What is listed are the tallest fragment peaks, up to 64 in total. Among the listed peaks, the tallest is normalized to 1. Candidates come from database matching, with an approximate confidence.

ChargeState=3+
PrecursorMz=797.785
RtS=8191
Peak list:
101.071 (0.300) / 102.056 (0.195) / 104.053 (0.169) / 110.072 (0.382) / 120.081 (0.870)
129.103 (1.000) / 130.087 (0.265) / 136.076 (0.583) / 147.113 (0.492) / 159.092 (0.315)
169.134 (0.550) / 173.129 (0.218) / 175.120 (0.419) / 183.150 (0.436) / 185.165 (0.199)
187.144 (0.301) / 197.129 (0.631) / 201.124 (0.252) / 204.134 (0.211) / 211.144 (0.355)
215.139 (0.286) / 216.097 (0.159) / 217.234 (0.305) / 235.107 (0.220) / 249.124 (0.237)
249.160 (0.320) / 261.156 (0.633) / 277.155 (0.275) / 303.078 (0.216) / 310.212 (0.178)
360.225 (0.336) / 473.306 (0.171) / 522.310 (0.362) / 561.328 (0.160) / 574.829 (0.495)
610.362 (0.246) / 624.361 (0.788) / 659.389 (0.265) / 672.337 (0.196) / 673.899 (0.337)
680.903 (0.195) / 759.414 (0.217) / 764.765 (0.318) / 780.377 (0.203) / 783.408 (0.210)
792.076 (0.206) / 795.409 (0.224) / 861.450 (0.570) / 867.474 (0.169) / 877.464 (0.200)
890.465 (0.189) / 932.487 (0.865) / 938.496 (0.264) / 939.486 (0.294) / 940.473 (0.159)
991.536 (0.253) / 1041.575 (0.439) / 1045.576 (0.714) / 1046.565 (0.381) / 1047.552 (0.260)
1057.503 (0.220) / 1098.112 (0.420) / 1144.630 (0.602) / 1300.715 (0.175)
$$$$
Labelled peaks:
  147.11 y1 +K
  204.13 y2 +G
  261.16 y3 +G
  360.23 y4 +V
  473.31 y5 +L
  659.39 y6 +W
  861.45 y8 +SD
  932.49 y9 +A
  1045.58 y10 +I
  1144.63 y11 +V
  1300.72 y13 +GV
  1041.58 y20^2
  1098.11 y21^2 +L
  764.77 y22^3 +P
  197.13 b2 +VP
  310.21 b3 +L
  574.83 b11^2
  624.36 b12^2 +V
  673.90 b13^2 +V
  129.10 y1-18
  130.09 y1-17
  169.13 a2
  173.13 int. SL-28
  183.15 int. PL-28
  187.14 int. LT-28
  201.12 int. SL
  211.14 int. PL
  215.14 int. LT
  101.07 immonium Q
  110.07 immonium H
  159.09 immonium W
Best hit: VPLTSLKSHQGVVIASDWLVGGK, near certain, 99%
Elemental formula: C109H179N29O31
Monoisotopic mass: 2390.3322 Da
Matched intensity: 60%
Backbone bonds with an ion: 15 of 22
Protein: WD repeat-containing protein 37 (WDR37, Q9Y2I8)
Protein's organism: Homo sapiens
Neutral mass: 2390.333 Da
Residues whose order the peaks leave open: T4-Q10, S16-D17

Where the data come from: Biological source: Homo sapiens. Cleaved with trypsin. Data were collected with HCD fragmentation on Q Exactive HF.